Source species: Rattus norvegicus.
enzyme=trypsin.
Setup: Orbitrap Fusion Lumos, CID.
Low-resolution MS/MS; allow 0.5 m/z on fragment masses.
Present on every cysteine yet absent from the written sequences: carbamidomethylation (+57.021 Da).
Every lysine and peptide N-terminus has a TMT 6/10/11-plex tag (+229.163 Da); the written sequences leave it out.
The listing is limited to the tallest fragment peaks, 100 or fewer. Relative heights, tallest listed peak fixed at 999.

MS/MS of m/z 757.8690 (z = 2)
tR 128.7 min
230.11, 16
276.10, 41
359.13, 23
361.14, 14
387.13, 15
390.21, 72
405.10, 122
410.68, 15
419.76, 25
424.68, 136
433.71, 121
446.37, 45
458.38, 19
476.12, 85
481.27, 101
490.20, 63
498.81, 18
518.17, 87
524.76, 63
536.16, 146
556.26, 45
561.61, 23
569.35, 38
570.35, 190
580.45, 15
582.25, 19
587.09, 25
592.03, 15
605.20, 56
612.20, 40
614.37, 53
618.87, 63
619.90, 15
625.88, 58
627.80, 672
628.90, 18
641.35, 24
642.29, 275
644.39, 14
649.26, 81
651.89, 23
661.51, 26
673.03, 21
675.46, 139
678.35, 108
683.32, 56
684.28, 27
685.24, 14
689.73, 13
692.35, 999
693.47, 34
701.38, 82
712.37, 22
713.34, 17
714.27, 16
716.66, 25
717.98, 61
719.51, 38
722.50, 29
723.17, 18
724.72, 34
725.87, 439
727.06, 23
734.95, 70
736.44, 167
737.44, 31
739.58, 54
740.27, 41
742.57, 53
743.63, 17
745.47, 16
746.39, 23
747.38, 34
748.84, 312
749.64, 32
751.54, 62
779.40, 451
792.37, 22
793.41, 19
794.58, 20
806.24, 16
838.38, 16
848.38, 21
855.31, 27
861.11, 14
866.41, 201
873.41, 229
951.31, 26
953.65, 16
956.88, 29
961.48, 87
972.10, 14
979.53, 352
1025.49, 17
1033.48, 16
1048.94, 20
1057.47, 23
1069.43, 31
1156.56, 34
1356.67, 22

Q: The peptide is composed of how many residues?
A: It contains 11 residues.

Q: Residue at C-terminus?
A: Leucine or isoleucine (L/I).

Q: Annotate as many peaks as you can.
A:
536.16,y4
649.26,y5 +I
736.44,y6 +S
873.41,y7 +H
1069.43,y9 +PV
1156.56,y10 +S
642.29,b4
779.40,b5 +H
866.41,b6 +S
433.71,b6^2+
979.53,b7 +I
627.80,b9^2+ +CD
692.35,b10^2+ +E
518.17,y4-H2O
855.31,y7-H2O
848.38,b6-H2O
424.68,b6-H2O^2+
961.48,b7-H2O
481.27,b7-H2O^2+
614.37,a4
748.84,precursor-H2O^2+
737.44,y6 isotope

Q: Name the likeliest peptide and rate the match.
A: ESPVHSICDEL
Match probability: 99%

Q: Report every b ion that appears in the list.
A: b4, b5, b6, b7, b9 and b10.

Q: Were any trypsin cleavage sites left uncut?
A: The peptide contains none.

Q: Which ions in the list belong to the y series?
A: y4, y5, y6, y7, y9 and y10.

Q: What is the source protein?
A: Fructose-1,6-bisphosphatase 1 (Fbp1, P19112), residues 352 to 362.